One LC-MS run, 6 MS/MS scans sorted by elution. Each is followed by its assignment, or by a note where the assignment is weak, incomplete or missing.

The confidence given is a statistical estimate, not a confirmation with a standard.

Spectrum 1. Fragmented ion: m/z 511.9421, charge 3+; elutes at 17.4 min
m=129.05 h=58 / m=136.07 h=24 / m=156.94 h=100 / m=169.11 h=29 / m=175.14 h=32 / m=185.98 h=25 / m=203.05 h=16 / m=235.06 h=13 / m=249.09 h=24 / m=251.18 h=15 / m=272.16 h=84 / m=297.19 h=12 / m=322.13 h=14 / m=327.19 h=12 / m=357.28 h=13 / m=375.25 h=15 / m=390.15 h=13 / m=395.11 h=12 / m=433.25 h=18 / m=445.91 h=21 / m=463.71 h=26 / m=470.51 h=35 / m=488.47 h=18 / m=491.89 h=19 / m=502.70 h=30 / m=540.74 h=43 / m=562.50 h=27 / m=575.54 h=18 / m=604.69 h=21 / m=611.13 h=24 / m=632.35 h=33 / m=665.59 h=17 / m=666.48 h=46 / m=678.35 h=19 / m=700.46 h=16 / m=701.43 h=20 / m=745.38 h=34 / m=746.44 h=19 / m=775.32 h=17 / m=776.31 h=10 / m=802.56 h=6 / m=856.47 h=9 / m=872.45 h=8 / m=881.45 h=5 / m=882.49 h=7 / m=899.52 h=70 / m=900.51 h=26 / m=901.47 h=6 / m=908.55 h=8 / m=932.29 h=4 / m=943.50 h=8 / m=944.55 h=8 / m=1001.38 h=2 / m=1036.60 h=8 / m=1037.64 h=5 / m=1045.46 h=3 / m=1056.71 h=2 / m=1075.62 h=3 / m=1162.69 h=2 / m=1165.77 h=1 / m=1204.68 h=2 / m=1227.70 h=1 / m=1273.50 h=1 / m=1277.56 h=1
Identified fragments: 175.14: y1 | 272.16: y2 | 701.43: y6 | 802.56: y7 | 899.52: y8 | 1036.60: y9 | 575.54: y10++ | 611.13: y11++ | 881.45: y8-H2O | 882.49: y8-NH3 | 169.11: b2-NH3 | 297.19: b3-NH3 | 943.50: b9-H2O | 944.55: b9-NH3 | 1045.46: b10-NH3 | 185.98: b2 or y3++ | 900.51: y8 iso1 | 1037.64: y9 iso1
Top candidate: GQQALHPTQTTVPR, probability 0.99

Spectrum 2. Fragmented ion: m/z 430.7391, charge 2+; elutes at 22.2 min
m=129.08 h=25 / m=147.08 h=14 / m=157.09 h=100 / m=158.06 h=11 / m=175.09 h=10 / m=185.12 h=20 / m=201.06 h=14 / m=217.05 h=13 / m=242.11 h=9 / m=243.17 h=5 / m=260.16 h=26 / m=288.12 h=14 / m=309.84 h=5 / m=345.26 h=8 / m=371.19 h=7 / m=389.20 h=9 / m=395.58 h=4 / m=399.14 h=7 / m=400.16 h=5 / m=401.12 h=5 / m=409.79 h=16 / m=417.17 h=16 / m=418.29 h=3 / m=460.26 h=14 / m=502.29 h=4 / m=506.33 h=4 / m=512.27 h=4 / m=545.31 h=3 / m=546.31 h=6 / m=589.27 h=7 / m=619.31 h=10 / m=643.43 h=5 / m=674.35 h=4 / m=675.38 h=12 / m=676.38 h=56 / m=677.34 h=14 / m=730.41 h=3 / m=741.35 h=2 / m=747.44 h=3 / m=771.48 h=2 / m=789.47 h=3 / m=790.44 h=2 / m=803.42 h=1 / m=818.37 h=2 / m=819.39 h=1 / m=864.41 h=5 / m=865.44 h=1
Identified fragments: 147.08: y1 | 260.16: y2 | 389.20: y3 | 460.26: y4 | 589.27: y5 | 676.38: y6 | 789.47: y7 | 185.12: b2 | 129.08: y1-H2O | 242.11: y2-H2O | 371.19: y3-H2O | 771.48: y7-H2O | 157.09: a2 | 677.34: y6 iso1 | 790.44: y7 iso1
Top candidate: ALSEAELK, probability 0.99

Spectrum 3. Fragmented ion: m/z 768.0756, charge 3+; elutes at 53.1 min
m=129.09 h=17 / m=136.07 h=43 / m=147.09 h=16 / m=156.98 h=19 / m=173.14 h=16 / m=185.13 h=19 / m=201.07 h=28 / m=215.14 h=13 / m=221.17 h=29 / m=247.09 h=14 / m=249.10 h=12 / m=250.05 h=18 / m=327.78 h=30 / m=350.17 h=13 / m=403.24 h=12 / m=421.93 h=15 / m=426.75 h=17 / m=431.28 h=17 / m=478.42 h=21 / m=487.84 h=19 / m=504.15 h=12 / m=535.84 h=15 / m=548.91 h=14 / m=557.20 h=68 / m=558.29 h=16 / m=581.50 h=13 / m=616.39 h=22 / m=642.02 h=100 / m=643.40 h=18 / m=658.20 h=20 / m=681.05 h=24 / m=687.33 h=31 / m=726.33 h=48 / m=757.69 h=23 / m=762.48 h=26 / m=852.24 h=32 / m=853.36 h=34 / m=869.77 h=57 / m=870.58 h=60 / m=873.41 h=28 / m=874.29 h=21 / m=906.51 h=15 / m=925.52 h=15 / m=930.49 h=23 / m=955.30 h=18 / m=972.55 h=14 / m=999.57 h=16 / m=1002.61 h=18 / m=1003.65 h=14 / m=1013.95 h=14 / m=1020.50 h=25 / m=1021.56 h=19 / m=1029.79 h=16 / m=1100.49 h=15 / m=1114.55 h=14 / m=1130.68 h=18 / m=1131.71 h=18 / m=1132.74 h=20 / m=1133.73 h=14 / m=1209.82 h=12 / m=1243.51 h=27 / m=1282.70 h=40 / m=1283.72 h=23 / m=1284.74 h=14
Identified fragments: 643.40: y5 | 421.93: y7++ | 535.84: y9++ | 1282.70: y11 | 642.02: y11++ | 726.33: y13++ | 873.41: y16++ | 557.20: b5 | 327.78: b6++ | 852.24: b8 | 426.75: b8++ | 1020.50: b10 | 156.98: y1-H2O | 129.09: a1 | 478.42: y8++ or y13-H2O+++ | 558.29: b5 iso1 | 1021.56: b10 iso1 | 1283.72: y11 iso1
Top candidate: REEAAPPTPAPDDLAQLKNLR, probability 0.90

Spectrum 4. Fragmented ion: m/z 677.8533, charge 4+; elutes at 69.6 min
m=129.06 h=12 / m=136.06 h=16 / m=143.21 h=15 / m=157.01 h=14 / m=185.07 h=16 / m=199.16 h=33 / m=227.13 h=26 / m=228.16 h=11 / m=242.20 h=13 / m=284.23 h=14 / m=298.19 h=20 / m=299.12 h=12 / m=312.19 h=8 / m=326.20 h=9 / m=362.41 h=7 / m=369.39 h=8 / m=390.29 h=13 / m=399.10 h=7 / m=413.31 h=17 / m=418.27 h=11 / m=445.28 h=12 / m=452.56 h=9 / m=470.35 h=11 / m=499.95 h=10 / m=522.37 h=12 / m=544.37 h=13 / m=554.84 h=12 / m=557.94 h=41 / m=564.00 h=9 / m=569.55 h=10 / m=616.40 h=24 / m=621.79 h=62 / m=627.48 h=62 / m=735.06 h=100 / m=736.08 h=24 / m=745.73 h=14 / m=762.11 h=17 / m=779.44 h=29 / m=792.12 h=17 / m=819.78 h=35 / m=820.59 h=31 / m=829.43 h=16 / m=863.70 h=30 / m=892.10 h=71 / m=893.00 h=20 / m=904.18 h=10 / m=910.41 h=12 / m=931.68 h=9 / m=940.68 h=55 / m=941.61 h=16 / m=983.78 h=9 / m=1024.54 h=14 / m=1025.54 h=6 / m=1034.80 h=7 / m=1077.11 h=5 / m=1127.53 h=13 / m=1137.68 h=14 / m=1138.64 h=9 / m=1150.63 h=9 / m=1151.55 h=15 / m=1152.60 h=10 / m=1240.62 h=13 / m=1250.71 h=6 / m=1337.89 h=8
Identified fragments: 557.94: y9++ | 735.06: y12++ | 819.78: y14++ | 863.70: y15++ | 892.10: y16++ | 940.68: y17++ | 627.48: y17+++ | 1034.80: y19++ | 185.07: b2 | 298.19: b3 | 413.31: b4 | 829.43: b8 | 1127.53: b12 | 1240.62: b13 | 931.68: y17-H2O++ | 157.01: a2 or y1-H2O
Top candidate: SPLDPMTSPGSGLILQANFVHSQRR, probability 0.99

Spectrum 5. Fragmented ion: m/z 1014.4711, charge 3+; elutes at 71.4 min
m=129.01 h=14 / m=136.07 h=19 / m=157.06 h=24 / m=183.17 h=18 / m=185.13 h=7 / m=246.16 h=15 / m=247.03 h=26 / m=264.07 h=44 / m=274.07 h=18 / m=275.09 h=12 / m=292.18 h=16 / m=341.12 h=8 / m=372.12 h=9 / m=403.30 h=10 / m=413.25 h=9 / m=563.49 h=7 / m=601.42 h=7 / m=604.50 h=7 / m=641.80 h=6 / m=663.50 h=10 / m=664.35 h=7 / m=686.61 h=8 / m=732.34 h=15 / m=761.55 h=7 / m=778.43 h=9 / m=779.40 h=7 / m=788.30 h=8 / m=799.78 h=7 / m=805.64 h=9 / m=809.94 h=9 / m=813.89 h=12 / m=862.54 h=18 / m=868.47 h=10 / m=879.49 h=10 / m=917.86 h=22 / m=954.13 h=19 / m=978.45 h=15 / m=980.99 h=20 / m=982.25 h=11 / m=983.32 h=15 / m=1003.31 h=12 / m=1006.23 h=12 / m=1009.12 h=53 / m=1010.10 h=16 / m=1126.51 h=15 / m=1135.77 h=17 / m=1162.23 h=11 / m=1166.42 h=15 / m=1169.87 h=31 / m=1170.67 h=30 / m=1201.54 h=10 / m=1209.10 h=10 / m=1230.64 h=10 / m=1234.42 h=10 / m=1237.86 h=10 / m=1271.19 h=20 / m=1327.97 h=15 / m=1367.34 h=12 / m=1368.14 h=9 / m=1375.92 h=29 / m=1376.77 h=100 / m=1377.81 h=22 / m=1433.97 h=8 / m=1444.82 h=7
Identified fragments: 403.30: y4 | 663.50: y6 | 778.43: y7 | 978.45: y9 | 563.49: y10++ | 1169.87: y19++ | 1375.92: y23++ | 292.18: b2 | 1376.77: b11 | 761.55: y7-NH3 | 274.07: b2-H2O | 372.12: b3-NH3 | 1230.64: b10-H2O | 868.47: b14-H2O++ | 264.07: a2 | 136.07: immonium Y | 1377.81: b11 iso1
Top candidate: QYPLSDYRQPQDFDYFTVDMEKGAK, probability 0.90

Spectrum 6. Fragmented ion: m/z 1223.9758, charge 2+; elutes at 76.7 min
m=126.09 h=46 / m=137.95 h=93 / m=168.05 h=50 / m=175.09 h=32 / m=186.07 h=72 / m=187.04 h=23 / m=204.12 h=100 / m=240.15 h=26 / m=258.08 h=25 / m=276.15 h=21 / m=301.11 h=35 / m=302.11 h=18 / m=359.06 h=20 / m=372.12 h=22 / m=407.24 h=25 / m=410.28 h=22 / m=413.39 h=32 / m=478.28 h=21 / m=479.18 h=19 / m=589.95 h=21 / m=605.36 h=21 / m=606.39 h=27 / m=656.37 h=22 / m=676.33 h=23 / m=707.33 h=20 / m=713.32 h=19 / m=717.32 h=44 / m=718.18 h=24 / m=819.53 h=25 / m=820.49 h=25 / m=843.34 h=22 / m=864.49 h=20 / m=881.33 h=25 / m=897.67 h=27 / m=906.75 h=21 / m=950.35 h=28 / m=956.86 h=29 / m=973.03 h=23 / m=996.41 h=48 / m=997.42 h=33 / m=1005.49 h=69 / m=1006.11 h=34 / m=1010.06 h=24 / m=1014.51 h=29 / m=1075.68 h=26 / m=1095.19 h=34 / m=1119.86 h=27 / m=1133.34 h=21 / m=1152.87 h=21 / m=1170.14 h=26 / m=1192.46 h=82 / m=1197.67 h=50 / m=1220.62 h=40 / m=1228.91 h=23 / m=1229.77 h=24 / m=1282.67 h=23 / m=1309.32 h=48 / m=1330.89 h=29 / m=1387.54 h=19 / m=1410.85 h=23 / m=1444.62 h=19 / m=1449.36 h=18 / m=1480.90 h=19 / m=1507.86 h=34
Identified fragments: 276.15: y2 | 407.24: y3 | 478.28: y4 | 606.39: y5 | 707.33: y6 | 881.33: y8 | 996.41: y9 | 1095.19: y10 | 186.07: b2 | 301.11: b3 | 258.08: y2-H2O | 168.05: b2-H2O | 997.42: y9 iso1
Top candidate: NADMSEDM(+15.99)QQDAVDCATQAMEK, probability 0.75; NADM(+15.99)SEDMQQDAVDCATQAMEK, probability 0.25
Localization is not certain.

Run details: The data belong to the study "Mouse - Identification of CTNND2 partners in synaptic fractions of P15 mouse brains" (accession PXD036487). The sample under study is from Mus musculus. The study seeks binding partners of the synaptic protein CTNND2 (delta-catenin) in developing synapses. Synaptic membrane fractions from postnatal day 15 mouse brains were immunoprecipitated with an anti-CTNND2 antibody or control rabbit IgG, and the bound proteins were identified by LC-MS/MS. Conditions of this sample: strain: Swiss; material: brain synaptic membrane fraction; time: postnatal day 15. Protease for the digest: trypsin. MS/MS on Orbitrap Fusion, fragmentation by HCD. Fragment masses are of low resolution, good to about 0.5 m/z.